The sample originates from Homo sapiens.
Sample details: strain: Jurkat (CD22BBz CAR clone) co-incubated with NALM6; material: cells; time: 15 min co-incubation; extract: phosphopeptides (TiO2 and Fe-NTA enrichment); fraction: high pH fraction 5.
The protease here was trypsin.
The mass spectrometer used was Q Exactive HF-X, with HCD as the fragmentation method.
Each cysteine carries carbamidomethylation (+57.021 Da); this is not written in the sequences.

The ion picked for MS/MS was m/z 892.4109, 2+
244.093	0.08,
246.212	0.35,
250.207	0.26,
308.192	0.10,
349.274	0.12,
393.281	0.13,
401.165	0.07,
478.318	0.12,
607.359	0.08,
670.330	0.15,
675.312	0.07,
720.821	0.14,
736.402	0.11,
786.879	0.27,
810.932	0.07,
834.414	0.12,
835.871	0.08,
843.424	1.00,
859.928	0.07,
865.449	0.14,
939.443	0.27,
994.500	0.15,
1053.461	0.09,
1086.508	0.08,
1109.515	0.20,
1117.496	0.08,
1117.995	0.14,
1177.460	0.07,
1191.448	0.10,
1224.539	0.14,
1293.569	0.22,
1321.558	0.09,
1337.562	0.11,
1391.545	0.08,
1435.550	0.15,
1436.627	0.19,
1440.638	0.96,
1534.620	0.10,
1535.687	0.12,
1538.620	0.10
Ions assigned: {"843.42": "parent-H3PO4++", "1440.64": "y12-H3PO4", "246.21": "b2", "786.88": "y13-H3PO4++", "250.21": "y2", "1293.57": "y11-H3PO4", "1109.52": "y9", "1436.63": "b12-H3PO4", "994.50": "y8", "1435.55": "b11", "1224.54": "y10", "720.82": "y12-H3PO4++", "865.45": "y7", "393.28": "b3", "478.32": "y4", "349.27": "y3", "736.40": "y6", "1337.56": "b11-H3PO4", "1538.62": "y12", "1534.62": "b12", "835.87": "y13++", "607.36": "y5", "1391.55": "y11", "675.31": "b5", "1177.46": "b9"}
Proposed sequence: LK(+4.03)FS(+79.97)DDEEEEEVVK(+4.03)
Confidence: almost certain, 99%
Molecular formula: C73H107[2H]8N16O33P
Theoretical neutral mass: 1782.8052 Da
Taxon: Homo sapiens